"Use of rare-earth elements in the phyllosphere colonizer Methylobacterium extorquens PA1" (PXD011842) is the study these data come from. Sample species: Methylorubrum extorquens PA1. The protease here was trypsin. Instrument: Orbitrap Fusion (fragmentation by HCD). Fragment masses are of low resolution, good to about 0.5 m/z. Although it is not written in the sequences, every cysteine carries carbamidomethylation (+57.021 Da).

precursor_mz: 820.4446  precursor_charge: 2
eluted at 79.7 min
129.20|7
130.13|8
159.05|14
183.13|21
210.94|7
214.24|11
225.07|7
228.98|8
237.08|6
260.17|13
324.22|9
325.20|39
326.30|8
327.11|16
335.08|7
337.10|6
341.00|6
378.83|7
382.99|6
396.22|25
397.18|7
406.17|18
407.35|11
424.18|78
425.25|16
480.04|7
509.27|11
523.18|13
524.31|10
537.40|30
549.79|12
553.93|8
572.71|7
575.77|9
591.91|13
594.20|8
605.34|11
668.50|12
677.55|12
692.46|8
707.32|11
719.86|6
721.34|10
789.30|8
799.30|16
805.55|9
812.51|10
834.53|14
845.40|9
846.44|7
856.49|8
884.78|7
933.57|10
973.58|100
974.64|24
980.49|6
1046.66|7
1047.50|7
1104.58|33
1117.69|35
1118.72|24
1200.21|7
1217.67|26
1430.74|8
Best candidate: [Carbamyl]-GVSHVALVTDATWLK, probability 0.85
PTMs: carbamylation on the N-terminus
Elemental formula: C74H118N20O22
Backbone bonds with an ion: 8 of 14
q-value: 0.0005
Neutral mass: 1638.875 Da
Residues whose order the peaks leave open: G1-V2, T9-W13, L14-K15
Ions assigned:
129.20|7 y1-H2O
130.13|8 y1-NH3
159.05|14 imm W
183.13|21 ?
210.94|7 ?
214.24|11 ?
225.07|7 ?
228.98|8 ?
237.08|6 ?
260.17|13 y2
324.22|9 ?
325.20|39 ?
326.30|8 ?
327.11|16 ?
335.08|7 ?
337.10|6 ?
341.00|6 ?
378.83|7 ?
382.99|6 ?
396.22|25 a4
397.18|7 ?
406.17|18 b4-H2O
407.35|11 ?
424.18|78 b4
425.25|16 b4 isotope
480.04|7 ?
509.27|11 ?
523.18|13 b5
524.31|10 ?
537.40|30 ?
549.79|12 ?
553.93|8 ?
572.71|7 ?
575.77|9 ?
591.91|13 ?
594.20|8 b6
605.34|11 ?
668.50|12 y12-H2O^2
677.55|12 y12^2
692.46|8 ?
707.32|11 b7
719.86|6 ?
721.34|10 y13^2
789.30|8 ?
799.30|16 ?
805.55|9 ?
812.51|10 ?
834.53|14 y7
845.40|9 ?
846.44|7 ?
856.49|8 ?
884.78|7 ?
933.57|10 y8
973.58|100 ?
974.64|24 ?
980.49|6 ?
1046.66|7 y9
1047.50|7 ?
1104.58|33 ?
1117.69|35 y10
1118.72|24 y10 isotope
1200.21|7 ?
1217.67|26 ?
1430.74|8 ?